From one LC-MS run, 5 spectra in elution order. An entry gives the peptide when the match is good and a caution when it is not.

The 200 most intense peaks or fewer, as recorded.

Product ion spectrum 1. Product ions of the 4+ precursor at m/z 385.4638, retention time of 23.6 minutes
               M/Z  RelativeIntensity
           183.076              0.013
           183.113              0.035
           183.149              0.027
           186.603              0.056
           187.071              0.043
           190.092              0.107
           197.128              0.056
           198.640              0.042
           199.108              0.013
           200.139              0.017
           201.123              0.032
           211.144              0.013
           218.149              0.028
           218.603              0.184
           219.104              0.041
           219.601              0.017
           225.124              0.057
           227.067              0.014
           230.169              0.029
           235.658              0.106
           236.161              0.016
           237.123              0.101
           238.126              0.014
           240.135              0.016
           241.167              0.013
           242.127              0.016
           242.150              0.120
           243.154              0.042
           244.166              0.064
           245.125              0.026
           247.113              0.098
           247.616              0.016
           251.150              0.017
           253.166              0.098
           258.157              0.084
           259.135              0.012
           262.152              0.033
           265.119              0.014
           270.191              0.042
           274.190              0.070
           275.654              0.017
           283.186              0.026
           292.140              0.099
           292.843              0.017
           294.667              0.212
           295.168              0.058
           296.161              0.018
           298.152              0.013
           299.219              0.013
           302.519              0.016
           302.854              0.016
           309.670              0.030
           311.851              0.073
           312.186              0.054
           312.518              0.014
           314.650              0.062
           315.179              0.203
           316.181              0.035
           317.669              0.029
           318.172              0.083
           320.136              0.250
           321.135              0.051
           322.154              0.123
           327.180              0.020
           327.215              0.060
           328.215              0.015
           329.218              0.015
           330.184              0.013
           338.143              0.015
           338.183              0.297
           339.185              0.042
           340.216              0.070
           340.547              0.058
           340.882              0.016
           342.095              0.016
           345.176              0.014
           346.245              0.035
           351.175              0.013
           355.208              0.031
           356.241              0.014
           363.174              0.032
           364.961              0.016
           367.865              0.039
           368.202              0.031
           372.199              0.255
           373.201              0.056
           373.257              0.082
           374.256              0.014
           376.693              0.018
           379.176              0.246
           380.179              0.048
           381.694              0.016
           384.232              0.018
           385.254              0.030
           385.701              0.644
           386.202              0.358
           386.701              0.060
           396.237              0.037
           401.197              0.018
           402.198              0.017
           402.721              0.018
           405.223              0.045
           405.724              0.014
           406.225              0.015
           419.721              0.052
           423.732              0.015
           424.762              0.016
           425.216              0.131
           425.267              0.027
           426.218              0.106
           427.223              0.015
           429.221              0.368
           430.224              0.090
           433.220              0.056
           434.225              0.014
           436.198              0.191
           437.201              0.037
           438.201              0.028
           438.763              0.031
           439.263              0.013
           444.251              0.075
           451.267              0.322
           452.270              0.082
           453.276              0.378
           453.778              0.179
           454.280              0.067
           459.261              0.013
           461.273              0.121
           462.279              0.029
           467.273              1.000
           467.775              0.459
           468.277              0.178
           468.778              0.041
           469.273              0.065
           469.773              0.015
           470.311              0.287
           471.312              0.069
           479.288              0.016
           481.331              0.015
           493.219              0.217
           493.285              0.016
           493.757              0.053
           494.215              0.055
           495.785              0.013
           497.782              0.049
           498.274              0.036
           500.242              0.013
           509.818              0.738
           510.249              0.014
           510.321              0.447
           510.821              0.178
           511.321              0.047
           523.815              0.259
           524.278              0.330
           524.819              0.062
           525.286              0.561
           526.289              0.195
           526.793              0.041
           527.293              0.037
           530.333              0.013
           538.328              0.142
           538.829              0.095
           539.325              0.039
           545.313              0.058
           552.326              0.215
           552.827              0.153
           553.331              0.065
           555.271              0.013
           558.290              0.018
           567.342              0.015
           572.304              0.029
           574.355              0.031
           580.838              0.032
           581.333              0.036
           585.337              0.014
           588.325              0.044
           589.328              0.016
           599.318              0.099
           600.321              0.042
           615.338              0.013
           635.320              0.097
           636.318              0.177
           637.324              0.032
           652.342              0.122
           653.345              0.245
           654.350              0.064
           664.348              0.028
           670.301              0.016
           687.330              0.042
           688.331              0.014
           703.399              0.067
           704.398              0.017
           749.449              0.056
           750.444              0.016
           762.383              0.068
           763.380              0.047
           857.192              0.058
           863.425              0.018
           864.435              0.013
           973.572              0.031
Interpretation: LRGPGGPR(+28.03)GGLGGGM(+15.99)R [0.80]
Fragment annotation:
467.273: b10²⁺
467.775: b10²⁺+i
429.221: y5-CH4SO
523.815: b11²⁺
372.199: y4-CH4SO
379.176: y3
493.219: y5
552.326: b12²⁺
315.179: y3-CH4SO
526.289: y12-CH4SO²⁺
436.198: y4
218.603: y4²⁺
468.277: b10²⁺+2i
552.827: b12²⁺+i
322.154: y2
190.092: y3²⁺
247.113: y5²⁺
253.166: b2-NH3
635.320: y14²⁺
430.224: y5-CH4SO+i
258.157: y2-CH4SO
311.851: b10³⁺
553.331: b12²⁺+2i
327.215: b3
373.201: y4-CH4SO+i
186.603: y4-CH4SO²⁺
312.186: b10³⁺+i
380.179: y3+i
270.191: b2
526.793: y12-CH4SO²⁺+i
219.104: y4²⁺+i
468.778: b10²⁺+3i
437.201: y4+i
527.293: y12-CH4SO²⁺+2i
396.237: int(GGPR(+28.03))
316.181: y3-CH4SO+i
580.838: b13²⁺
438.763: b9²⁺
368.202: int(RGPG)
309.670: b7-NH3²⁺
558.290: y12²⁺
292.843: b9³⁺
493.285: int(PGGPR(+28.03))
247.616: y5²⁺+i
328.215: b3+i
312.518: b10³⁺+2i
299.219: a3
439.263: b9²⁺+i

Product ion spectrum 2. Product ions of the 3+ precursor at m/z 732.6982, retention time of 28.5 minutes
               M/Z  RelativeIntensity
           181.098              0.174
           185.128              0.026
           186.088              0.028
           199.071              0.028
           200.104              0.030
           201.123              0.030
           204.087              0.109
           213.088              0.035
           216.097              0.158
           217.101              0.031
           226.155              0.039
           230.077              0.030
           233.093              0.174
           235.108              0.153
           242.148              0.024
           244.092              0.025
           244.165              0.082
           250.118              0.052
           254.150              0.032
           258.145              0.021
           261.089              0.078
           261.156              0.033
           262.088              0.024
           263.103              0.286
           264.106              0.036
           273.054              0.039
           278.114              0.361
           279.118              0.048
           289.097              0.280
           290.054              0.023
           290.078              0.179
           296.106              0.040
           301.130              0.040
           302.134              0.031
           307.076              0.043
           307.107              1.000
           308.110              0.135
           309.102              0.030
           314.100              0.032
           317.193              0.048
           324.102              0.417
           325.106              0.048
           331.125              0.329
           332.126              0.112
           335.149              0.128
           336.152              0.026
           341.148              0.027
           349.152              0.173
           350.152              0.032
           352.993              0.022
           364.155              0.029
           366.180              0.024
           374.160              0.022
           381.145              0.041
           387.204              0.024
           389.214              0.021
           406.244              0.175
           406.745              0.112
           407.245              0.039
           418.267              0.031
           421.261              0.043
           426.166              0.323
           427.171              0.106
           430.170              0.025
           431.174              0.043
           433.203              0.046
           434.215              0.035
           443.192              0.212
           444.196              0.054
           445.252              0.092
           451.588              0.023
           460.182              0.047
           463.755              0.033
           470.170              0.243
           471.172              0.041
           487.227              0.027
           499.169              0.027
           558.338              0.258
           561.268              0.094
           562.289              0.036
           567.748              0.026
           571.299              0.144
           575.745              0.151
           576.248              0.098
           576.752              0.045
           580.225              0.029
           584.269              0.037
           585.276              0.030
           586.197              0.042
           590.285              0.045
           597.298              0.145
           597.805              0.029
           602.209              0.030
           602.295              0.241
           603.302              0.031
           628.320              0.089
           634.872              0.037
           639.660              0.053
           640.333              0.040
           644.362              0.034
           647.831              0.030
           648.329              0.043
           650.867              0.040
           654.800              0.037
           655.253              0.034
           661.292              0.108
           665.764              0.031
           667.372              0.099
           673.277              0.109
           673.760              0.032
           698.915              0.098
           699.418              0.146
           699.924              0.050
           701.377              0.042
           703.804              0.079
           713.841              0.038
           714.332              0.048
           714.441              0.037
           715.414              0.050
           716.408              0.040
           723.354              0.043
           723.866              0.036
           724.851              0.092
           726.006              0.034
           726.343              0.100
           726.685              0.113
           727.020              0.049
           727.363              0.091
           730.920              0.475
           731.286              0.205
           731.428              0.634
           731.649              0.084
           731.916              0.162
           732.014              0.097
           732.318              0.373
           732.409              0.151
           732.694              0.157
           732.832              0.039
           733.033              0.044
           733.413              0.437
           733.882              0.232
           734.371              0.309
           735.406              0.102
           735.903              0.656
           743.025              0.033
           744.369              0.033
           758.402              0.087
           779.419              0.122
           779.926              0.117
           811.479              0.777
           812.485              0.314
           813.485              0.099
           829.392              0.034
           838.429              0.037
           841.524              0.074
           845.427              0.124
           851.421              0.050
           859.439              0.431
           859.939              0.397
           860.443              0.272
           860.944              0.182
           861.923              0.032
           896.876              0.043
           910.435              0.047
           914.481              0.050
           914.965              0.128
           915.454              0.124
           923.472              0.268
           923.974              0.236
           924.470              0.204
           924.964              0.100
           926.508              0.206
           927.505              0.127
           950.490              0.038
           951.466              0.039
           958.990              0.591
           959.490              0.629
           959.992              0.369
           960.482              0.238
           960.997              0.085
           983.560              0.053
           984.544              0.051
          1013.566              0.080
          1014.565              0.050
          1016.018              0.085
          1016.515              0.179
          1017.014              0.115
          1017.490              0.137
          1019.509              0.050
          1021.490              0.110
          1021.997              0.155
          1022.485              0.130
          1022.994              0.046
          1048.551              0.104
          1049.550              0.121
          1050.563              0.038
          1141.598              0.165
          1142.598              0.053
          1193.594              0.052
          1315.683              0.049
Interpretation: YNAQC(+57.02)QETIRVTKPC(+57.02)TPK at M+2 [0.99]
Calculated mass: 2193.0671 Da
Protein's organism: Homo sapiens
Residues the ladder does not order: Q6-E7, T8-K13, C15-T16, P17-K18
Fragment annotation:
959.490: y16²⁺+i
958.990: y16²⁺
859.439: y14²⁺
859.939: y14²⁺+i
959.992: y16²⁺+2i
278.114: b2
860.443: y14²⁺+2i
923.472: y15²⁺
602.295: y5
923.974: y15²⁺+i
924.470: y15²⁺+2i
860.944: y14²⁺+3i
1016.515: y17²⁺+i
349.152: b3
914.965: y15-NH3²⁺
845.427: b14²⁺
779.419: y13²⁺
779.926: y13²⁺+i
1017.014: y17²⁺+2i
924.964: y15²⁺+3i
726.343: precursor-NH3³⁺
1016.018: y17²⁺
244.165: y2
261.089: b2-NH3
639.660: y16³⁺
250.118: a2
914.481: y15-H2O²⁺
279.118: b2+i
460.182: b4-NH3
650.867: y11²⁺
226.155: y2-H2O
950.490: y16-NH3²⁺
350.152: b3+i
603.302: y5+i
487.227: y4-H2O

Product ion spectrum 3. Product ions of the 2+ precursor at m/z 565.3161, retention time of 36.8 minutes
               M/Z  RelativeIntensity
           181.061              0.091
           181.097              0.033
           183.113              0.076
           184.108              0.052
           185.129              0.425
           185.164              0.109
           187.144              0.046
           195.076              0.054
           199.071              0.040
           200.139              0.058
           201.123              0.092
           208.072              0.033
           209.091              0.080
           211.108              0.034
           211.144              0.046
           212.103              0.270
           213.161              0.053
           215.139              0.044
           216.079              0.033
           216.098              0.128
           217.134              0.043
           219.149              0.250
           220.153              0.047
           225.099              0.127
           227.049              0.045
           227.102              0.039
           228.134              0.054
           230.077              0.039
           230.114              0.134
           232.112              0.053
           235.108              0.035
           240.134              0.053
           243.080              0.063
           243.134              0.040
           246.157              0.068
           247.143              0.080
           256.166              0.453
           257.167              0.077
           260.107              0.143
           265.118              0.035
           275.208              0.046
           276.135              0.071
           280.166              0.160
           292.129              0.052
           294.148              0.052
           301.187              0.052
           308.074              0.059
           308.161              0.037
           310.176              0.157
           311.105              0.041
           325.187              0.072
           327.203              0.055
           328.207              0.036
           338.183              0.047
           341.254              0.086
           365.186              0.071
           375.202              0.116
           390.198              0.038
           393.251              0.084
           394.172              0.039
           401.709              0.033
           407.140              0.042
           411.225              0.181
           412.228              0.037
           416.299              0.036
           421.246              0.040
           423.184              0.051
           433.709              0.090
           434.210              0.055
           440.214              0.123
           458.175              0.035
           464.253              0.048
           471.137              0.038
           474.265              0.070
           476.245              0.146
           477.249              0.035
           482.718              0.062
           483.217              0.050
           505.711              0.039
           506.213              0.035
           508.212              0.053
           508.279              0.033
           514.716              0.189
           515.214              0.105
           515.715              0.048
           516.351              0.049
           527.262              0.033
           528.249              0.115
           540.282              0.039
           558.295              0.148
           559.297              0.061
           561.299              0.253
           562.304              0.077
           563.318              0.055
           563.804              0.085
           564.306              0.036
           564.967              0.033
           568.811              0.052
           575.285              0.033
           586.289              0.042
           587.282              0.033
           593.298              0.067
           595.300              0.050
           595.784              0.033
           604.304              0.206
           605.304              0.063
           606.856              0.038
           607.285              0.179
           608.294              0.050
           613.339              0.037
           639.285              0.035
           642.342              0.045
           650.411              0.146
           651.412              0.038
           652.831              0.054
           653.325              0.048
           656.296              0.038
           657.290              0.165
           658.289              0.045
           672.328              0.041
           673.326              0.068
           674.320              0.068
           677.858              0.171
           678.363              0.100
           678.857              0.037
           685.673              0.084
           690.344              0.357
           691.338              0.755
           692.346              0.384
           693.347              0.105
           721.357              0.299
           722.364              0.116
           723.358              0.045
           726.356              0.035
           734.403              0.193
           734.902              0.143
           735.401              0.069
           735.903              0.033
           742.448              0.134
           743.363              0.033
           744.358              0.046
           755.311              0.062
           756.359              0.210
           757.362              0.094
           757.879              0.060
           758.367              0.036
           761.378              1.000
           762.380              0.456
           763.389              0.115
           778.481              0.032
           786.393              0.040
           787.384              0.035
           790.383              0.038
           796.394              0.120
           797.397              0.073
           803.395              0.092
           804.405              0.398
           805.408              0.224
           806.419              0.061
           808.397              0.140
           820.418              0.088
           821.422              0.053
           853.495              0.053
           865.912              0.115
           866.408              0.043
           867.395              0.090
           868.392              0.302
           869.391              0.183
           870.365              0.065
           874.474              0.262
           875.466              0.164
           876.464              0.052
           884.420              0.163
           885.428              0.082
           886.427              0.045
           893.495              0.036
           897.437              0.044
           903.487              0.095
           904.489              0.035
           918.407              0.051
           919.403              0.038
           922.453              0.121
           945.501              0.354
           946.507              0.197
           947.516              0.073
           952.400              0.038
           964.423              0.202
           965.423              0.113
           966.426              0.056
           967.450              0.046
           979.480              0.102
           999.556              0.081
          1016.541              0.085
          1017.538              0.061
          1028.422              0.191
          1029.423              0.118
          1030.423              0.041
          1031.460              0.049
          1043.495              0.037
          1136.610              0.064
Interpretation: LAAIAESGVE(+14.02)R [0.85]
Calculated mass: 1128.6139 Da
Protein's organism: Homo sapiens
Residues the ladder does not order: G8-R11
Fragment annotation:
761.378: y7
762.380: y7+i
256.166: b3
185.129: b2
690.344: y6
945.501: y9
874.474: y8
561.299: y5
946.507: y9+i
763.389: y7+2i
1016.541: y10
257.167: b3+i
562.304: y5+i
947.516: y9+2i
474.265: y4
1017.538: y10+i
327.203: int(AAIA)
464.253: y9-H2O²⁺
744.358: y7-NH3
672.328: y6-H2O
743.363: y7-H2O

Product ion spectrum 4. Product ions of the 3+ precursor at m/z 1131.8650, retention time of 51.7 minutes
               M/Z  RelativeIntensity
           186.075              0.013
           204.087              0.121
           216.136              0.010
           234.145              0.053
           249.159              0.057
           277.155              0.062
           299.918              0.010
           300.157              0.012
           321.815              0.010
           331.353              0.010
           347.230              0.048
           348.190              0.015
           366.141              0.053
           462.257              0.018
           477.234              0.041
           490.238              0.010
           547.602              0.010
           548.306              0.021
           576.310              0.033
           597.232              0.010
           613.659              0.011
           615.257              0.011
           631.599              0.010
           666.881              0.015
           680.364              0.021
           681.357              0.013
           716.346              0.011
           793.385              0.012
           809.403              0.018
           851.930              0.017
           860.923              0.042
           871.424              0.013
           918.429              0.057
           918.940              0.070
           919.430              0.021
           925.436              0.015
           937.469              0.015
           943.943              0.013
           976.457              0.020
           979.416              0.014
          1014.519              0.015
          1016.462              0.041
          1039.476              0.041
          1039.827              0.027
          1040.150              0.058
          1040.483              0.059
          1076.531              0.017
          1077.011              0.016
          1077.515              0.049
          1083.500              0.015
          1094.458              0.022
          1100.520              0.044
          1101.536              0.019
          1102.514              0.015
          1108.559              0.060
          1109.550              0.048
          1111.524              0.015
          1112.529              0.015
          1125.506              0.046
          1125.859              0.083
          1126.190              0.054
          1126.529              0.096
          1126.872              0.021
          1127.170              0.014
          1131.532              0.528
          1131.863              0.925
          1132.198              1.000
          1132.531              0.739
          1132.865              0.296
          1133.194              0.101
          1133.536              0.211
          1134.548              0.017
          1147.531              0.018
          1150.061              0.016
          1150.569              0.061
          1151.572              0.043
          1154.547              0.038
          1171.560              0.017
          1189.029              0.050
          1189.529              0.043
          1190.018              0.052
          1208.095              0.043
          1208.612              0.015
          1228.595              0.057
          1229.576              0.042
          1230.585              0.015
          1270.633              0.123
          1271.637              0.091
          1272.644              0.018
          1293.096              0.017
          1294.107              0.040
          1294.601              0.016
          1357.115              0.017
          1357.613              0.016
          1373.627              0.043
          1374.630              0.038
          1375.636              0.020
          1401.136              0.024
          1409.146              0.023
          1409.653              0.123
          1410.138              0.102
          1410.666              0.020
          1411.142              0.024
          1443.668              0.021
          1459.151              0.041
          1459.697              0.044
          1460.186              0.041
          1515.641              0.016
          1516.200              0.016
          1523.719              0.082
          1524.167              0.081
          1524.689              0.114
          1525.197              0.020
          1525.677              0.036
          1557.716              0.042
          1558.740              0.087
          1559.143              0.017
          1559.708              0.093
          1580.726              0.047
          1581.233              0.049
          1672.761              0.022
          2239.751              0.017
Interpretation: YLAEVAC(+57.02)GDDRKQTIDNSQGAYQEAFDISK at M+1 [0.80]
Fragment annotation:
1132.198: precursor³⁺+2i
1131.863: precursor³⁺+i
1132.531: precursor³⁺+3i
1131.532: precursor³⁺
1409.653: y25²⁺+i
1126.529: precursor-NH3³⁺+2i
1558.740: y28²⁺
1125.859: precursor-NH3³⁺
277.155: b2
1150.569: y20²⁺+i
249.159: a2
918.429: b16²⁺
1228.595: y11
1126.190: precursor-NH3³⁺+i
234.145: y2
347.230: y3
1125.506: precursor-H2O³⁺
1100.520: y9
1373.627: y24²⁺
1557.716: y14
860.923: b15²⁺
1039.476: y28³⁺
477.234: b4
1154.547: y10-NH3
576.310: b5
1409.146: y25²⁺
1672.761: y15
1094.458: b10
1443.668: y13
548.306: a5
680.364: y6
1126.872: precursor-NH3³⁺+3i
462.257: y4
809.403: y7
851.930: b15-H2O²⁺
1171.560: y10
1357.115: b24²⁺
1150.061: y20²⁺
1357.613: b24²⁺+i
937.469: y8
348.190: b3
1083.500: y9-NH3
1111.524: b20²⁺
1102.514: b20-H2O²⁺
979.416: b9
943.943: y17²⁺
300.157: int(AEV)
216.136: y2-H2O

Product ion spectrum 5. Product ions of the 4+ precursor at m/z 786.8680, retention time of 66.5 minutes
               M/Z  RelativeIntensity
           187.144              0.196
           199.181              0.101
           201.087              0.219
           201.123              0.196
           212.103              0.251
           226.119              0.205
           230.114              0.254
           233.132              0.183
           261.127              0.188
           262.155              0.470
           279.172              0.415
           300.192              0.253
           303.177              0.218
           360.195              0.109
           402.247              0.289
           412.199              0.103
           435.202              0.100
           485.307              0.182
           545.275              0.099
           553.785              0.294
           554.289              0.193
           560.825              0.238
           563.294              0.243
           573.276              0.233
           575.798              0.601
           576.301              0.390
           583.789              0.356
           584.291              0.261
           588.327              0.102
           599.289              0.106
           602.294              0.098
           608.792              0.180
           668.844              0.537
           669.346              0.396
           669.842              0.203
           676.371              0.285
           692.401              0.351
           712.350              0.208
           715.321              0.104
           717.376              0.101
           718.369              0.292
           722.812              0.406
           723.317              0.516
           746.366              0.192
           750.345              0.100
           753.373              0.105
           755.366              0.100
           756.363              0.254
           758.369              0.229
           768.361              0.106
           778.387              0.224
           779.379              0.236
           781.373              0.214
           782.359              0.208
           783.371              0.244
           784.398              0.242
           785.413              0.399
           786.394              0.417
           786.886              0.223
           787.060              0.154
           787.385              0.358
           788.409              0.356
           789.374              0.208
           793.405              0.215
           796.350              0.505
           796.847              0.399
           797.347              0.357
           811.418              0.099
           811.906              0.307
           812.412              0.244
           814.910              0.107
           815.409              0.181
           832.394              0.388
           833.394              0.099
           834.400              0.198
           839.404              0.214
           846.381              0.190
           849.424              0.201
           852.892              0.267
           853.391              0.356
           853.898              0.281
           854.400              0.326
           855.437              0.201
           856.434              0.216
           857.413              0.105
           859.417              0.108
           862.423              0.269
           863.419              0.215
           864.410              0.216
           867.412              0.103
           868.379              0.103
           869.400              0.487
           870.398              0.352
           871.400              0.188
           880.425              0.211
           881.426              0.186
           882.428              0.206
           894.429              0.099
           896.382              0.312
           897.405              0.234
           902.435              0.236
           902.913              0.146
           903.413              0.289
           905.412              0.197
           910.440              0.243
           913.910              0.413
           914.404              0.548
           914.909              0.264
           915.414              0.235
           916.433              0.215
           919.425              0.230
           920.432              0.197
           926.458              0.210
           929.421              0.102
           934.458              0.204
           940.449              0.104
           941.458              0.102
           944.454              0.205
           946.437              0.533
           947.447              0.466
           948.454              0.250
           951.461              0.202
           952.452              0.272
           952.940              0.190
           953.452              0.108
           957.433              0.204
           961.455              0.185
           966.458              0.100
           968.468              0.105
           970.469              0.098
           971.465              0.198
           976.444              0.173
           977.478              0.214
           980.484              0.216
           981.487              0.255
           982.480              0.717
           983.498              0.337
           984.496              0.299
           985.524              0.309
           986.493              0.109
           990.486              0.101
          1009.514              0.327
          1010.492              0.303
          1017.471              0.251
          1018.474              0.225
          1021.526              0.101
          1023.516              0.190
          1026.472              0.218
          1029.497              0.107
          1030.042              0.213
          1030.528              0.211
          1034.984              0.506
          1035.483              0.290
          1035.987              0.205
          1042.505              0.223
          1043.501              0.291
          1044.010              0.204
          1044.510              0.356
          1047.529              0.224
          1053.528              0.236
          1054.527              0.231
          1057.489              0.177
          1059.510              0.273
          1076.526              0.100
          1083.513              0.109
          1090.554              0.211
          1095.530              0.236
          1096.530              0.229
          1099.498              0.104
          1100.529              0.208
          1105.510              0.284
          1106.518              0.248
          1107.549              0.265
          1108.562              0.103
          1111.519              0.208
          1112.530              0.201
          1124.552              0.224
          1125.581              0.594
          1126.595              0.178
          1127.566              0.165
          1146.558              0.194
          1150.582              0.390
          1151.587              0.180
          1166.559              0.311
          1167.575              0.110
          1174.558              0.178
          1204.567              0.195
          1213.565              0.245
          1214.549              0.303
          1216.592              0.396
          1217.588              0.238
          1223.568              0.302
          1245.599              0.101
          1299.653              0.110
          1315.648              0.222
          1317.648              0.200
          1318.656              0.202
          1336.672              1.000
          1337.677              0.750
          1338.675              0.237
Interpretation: KAFC(+57.02)SFQIYAVPWQGTM(+15.99)TLSKSTC(+57.02)QDA at M+3 [0.45]; alternatively KAFC(+57.02)SFQIYAVPW(+15.99)QGTMTLSKSTC(+57.02)QDA at M+3 [0.10]
Fragment annotation, taking the likeliest candidate:
982.480: b8
914.404: y16²⁺+i
723.317: b6-H2O
869.400: b7
913.910: y16²⁺
1216.592: b10
870.398: b7+i
896.382: y8
914.909: y16²⁺+2i
1217.588: b10+i
915.414: y16²⁺+3i
573.276: b9²⁺
1315.648: b11
934.458: b16-NH3²⁺
871.400: b7+2i
608.792: b10²⁺
435.202: b7²⁺

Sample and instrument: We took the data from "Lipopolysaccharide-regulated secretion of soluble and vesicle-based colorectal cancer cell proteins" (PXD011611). Species of origin: Homo sapiens. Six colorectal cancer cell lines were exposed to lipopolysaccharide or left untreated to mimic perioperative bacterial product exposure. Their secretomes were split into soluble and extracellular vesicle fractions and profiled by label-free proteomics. Recorded for this sample: health: colorectal cancer. Proteolysis was carried out with trypsin. Fragmentation by HCD; spectra measured on Q Exactive.